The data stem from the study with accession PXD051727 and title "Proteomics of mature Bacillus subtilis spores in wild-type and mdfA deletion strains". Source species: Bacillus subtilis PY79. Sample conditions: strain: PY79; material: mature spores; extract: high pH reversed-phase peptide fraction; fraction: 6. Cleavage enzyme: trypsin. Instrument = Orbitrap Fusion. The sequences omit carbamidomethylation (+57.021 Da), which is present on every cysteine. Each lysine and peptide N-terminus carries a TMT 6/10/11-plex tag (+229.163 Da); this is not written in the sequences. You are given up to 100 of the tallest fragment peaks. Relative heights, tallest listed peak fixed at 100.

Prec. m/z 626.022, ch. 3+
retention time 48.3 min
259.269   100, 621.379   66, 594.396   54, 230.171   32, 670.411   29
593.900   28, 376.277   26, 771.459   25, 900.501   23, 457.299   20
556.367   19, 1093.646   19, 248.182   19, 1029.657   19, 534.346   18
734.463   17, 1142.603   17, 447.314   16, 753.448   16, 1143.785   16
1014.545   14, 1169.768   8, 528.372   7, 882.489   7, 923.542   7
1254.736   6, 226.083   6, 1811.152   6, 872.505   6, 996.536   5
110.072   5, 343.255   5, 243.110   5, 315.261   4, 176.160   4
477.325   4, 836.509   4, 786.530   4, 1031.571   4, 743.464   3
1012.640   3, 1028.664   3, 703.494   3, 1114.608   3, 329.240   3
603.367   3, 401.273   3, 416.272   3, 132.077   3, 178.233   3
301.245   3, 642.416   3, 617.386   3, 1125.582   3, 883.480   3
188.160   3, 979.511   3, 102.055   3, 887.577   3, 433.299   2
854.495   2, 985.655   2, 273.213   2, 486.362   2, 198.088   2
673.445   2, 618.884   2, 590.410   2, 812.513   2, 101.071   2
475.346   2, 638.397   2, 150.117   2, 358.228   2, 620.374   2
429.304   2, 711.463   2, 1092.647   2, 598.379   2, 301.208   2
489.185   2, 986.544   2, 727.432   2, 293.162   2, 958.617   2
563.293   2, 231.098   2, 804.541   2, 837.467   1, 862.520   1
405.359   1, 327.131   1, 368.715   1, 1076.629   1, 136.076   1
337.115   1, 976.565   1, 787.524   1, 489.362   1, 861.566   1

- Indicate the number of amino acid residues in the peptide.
  The peptide is 13 residues long.

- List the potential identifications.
  INVNTENQISSAK
Match confidence: near certain

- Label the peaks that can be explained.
  621.379 = y4; 230.171 = whole tag; 670.411 = b4; 376.277 = y1; 771.459 = b5; 900.501 = b6; 457.299 = b2; 556.367 = b3; 534.346 = y3; 734.463 = y5; 1142.603 = b8; 447.314 = y2; 753.448 = b5-18; 1014.545 = b7; 528.372 = a3; 882.489 = b6-18; 872.505 = a6; 996.536 = b7-18; 343.255 = b1; 243.110 = internal NQ; 315.261 = a1; 743.464 = a5; 1114.608 = a8; 603.367 = y4-18; 642.416 = a4; 1125.582 = b8-17; 883.480 = b6-17; 102.055 = imm. E; 101.071 = imm. Q; 429.304 = a2; 986.544 = a7; 231.098 = internal TE; 862.520 = y6; 976.565 = y7

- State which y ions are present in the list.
  y1, y2, y3, y4, y5, y6 and y7.

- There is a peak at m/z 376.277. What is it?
  m/z 376.277, ion y1, the last residue (K), charge 1+.

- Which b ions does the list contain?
  b1, b2, b3, b4, b5, b6, b7 and b8.